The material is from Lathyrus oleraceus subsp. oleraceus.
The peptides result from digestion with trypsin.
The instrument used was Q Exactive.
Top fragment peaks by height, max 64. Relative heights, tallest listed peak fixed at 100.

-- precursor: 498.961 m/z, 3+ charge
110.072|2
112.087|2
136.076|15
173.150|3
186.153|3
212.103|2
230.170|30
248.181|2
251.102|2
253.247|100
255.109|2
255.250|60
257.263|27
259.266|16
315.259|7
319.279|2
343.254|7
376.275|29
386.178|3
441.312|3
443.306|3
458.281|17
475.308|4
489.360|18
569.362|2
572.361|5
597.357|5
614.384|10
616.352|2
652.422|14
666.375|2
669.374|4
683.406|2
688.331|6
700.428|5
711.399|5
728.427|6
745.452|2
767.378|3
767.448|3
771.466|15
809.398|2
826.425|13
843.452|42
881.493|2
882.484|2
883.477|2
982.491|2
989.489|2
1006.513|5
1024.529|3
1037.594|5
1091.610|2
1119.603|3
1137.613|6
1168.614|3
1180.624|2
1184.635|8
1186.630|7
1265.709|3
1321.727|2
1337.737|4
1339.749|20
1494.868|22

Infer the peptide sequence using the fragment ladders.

Since the precursor at m/z 498.961 has charge 3+, its neutral mass is 1493.861 Da.

Starting from water plus a proton (19.018), the y series reads from the C-terminus:
y1 376.275: +357.257 = K(+229.16)
y2 489.360: +113.085 = L/I
y3 652.422: +163.062 = Y
y4 767.448: +115.026 = D
y5 881.493: +114.045 = N
y6 1037.594: +156.101 = R
How far from the last y ion to MH+? 457.27 = a gap that fits D + L/I, or E + V, or M + P, after taking off the terminal +229.16 (order open)

b ions read from the N-terminal end; the starting point is a proton (1.007):
b1 343.254: +342.247 = L/I with the terminal +229.16
b2 458.281: +115.027 = D
b3 614.384: +156.103 = R
b4 728.427: +114.043 = N
b5 843.452: +115.025 = D
b6 1006.513: +163.061 = Y
b7 1119.603: +113.090 = L/I
MH+ minus water minus the last b ion: 357.25 = K(+229.16)

Sequence matched: [TMT6plex]-IDRNDYLK[TMT6plex] (theoretical mass 1493.861 Da). The steps do not tell L from I, so the letters chosen there are not shown by the ladders.

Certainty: 0.99
Assigned peaks: immonium R-NH3 at 112.087 | immonium Y at 136.076 | tag ion at 230.170 | a1 at 315.259 | b1 at 343.254 | y1 at 376.275 | internal-DRN at 386.178 | b2 at 458.281 | y2 at 489.360 | b3-NH3 at 597.357 | b3 at 614.384 | y3 at 652.422 | a4 at 700.428 | b4-NH3 at 711.399 | b4 at 728.427 | y4 at 767.448 | b5-NH3 at 826.425 | b5 at 843.452 | y5 at 881.493 | b6-NH3 at 989.489 | b6 at 1006.513 | y6 at 1037.594 | a7 at 1091.610 | b7 at 1119.603 | p at 1494.868